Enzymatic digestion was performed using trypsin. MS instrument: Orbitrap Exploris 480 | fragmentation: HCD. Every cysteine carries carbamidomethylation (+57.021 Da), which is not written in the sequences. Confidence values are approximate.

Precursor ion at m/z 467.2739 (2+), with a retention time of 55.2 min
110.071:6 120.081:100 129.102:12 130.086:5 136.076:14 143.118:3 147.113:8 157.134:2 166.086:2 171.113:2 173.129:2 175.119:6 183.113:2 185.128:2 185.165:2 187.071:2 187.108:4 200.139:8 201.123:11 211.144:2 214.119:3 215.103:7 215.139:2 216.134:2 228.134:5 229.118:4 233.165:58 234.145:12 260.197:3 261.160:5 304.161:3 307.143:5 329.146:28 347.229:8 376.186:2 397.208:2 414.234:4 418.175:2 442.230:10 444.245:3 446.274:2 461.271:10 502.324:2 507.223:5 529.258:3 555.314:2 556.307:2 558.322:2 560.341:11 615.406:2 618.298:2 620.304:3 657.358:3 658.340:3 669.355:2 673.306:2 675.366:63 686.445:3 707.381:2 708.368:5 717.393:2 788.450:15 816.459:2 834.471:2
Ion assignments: 120.081 imm(F); 129.102 y1-H2O; 130.086 y1-NH3; 147.113 y1; 201.123 a2; 229.118 b2; 260.197 y2; 560.341 y5-NH3; 816.459 y7-H2O; 834.471 y7
Call: VEQFGIIK
Certainty: 95%
Molecular formula: C44H72N10O12
Calculated mass: 932.5331 Da
Precursor mass error: +0.1 ppm
Explained intensity: 31%
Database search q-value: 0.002
Observed mass: 932.533 Da
Residues the ladder does not order: Q3-I6